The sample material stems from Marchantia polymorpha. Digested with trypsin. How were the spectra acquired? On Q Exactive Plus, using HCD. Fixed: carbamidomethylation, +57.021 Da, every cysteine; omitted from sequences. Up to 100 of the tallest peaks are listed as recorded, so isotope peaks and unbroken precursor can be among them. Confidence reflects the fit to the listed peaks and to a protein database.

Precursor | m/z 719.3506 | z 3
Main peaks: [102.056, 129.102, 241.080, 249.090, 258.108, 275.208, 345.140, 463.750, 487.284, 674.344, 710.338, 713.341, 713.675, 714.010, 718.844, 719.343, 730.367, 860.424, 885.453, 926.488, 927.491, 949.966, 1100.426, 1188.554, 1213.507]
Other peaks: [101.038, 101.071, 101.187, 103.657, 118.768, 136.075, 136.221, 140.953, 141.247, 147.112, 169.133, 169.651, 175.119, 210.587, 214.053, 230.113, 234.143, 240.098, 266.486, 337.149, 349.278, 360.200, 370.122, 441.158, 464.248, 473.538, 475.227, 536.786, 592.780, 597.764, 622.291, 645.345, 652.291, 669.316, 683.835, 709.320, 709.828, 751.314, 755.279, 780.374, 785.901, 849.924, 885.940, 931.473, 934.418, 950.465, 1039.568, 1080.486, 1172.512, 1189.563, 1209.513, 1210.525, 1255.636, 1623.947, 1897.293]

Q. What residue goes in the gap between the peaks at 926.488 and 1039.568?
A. The residue mass of leucine or isoleucine (L/I) is 113.084, which matches the gap of 113.080.

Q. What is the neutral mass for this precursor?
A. Result 2155.030 Da; calc: (m/z − 1.00728) × 3.

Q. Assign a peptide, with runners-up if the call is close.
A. QEEAEADKSELPVNEPDKK (99%)

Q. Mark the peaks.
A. 101.071 -> a1 | 102.056 -> imm. E | 129.102 -> y1-H2O | 147.112 -> y1 | 230.113 -> a2 | 240.098 -> b2-H2O | 241.080 -> b2-NH3 | 258.108 -> b2 | 275.208 -> y2 | 370.122 -> b3-NH3 | 441.158 -> b4-NH3 | 463.750 -> y8++ | 464.248 -> y8++ isotope | 487.284 -> y4 | 652.291 -> internal PVNEPD | 713.341 -> p-H2O+++ | 713.675 -> p-H2O+++ isotope | 714.010 -> p-H2O+++ 2nd isotope | 719.343 -> p+++ | 730.367 -> y6 | 755.279 -> b7-H2O | 849.924 -> y15++ | 885.453 -> y16++ | 926.488 -> y8 | 927.491 -> y8 isotope | 949.966 -> y17++ | 950.465 -> y17++ isotope | 1039.568 -> y9 | 1100.426 -> b10-NH3 | 1213.507 -> b11-NH3 | 1255.636 -> y11